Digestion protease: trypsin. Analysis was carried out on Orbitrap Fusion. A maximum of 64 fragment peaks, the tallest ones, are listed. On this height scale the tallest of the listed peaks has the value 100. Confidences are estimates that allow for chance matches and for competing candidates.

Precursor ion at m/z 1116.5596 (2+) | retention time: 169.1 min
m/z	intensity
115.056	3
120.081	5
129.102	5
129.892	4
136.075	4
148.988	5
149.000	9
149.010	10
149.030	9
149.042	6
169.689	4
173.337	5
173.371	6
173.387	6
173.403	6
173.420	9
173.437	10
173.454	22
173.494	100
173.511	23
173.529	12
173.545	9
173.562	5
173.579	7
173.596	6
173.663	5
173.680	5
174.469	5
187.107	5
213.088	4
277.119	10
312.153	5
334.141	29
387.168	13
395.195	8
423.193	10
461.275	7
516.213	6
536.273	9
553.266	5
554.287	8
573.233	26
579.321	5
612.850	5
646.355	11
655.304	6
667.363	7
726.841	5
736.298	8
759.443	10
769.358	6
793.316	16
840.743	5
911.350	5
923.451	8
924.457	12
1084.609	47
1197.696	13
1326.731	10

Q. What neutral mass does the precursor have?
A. Neutral mass: 2231.105 Da; formula: (m/z − 1.00728) × 2.

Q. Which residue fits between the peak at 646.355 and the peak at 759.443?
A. The spacing of 113.088 matches leucine or isoleucine (L/I), whose residue mass is 113.084.

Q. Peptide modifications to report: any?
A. Yes. Modification(s): cyclisation to pyroglutamate on the N-terminus.

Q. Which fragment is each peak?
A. imm(F) 120.081; y1-H2O 129.102; imm(Y) 136.075; int(FEG) 334.141; b3 387.168; y4 461.275; b4 516.213; b5 573.233; y6 646.355; b6 736.298; y7 759.443; b7 793.316; y10 1084.609; y11 1197.696; y12 1326.731

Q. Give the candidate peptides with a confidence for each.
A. (pyro)-QQFEGYGLEIPDILNASNLK, probability 99%

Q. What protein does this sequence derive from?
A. Translation machinery-associated protein 16 (TMA16, Q96EY4), residues 122 to 141.

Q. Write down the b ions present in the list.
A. b3, b4, b5, b6 and b7.